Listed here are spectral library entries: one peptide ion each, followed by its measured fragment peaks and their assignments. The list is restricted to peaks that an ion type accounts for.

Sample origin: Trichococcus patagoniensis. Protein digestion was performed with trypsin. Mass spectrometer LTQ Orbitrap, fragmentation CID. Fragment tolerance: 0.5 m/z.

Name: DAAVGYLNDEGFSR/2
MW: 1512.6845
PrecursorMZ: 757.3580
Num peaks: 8
413.96 168 b5
466.14 227 y4
656.22 889 y12-NH3^2
690.19 361 b7
937.37 583 y8
1048.40 243 b10
1100.31 268 y9
1157.18 999 y10
ID confidence: 99%